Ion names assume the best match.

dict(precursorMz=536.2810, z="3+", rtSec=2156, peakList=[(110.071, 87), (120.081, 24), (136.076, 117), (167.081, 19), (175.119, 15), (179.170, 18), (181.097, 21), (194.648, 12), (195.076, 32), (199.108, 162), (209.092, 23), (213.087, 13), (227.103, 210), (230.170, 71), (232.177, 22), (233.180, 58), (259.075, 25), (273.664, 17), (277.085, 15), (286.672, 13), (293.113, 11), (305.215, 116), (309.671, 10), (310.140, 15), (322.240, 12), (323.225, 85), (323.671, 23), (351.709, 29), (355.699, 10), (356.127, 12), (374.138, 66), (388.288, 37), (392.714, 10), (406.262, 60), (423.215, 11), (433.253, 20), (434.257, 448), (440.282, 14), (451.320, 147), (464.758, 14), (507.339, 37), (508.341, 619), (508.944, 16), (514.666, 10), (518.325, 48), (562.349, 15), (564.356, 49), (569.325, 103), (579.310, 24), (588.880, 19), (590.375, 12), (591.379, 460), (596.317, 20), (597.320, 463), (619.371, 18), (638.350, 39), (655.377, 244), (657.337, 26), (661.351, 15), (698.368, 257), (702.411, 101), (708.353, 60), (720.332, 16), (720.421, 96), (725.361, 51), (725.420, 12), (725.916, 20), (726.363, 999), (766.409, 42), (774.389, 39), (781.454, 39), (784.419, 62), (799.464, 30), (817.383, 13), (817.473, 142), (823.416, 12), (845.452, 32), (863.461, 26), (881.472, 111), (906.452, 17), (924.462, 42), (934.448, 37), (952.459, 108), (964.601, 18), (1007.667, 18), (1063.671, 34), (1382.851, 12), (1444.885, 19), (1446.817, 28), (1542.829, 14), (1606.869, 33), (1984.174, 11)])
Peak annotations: 451.320 [y1 +K(tmtpro)] | 508.341 [y2 +G] | 655.377 [y3 +M(ox)] | 784.419 [y4 +E] | 392.714 [y4^2] | 881.472 [y5 +P] | 434.257 [b1 +(tmtpro)-E] | 597.320 [b2 +Y] | 726.363 [b3 +E] | 823.416 [b4 +P] | 952.459 [b5 +E] | 591.379 [y3-CH4SO] | 638.350 [y3-NH3] | 720.421 [y4-CH4SO] | 766.409 [y4-H2O] | 817.473 [y5-CH4SO] | 863.461 [y5-H2O] | 579.310 [b2-H2O] | 708.353 [b3-H2O] | 934.448 [b5-H2O] | 406.262 [a1] | 569.325 [a2] | 698.368 [a3] | 924.462 [a5] | 199.108 [internal EP-CO] | 209.092 [internal EP-H2O] | 227.103 [internal EP] | 259.075 [internal EM(ox)-H2O] | 277.085 [internal EM(ox)] | 293.113 [internal YE] | 356.127 [internal PEM(ox)-H2O] | 374.138 [internal PEM(ox)] | 136.076 [immonium Y] | 305.215 [intact tag]
Ranking:
* (tmtpro)-EYEPEM(ox)GK(tmtpro), probability 0.99
Mods: a TMTpro tag on the N-terminus, oxidation on M6 and a TMTpro tag on K8
Elemental formula: C58[13C]14H113N11[15N]4O23S
Monoisotopic mass: 1605.8206 Da
Explained intensity: 78%
Measured neutral mass: 1605.821 Da
Order taken from the database: none

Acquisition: The biological material was derived from Rattus norvegicus. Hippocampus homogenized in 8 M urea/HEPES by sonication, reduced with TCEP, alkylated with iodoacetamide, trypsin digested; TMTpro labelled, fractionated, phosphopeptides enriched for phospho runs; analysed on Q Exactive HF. Sample details: material: hippocampus; time: aged (70 weeks old at start); tmt mix: ethanol gavage and water gavage rats; fraction: 15. Protein digestion was performed with trypsin. Instrument = Q Exactive HF.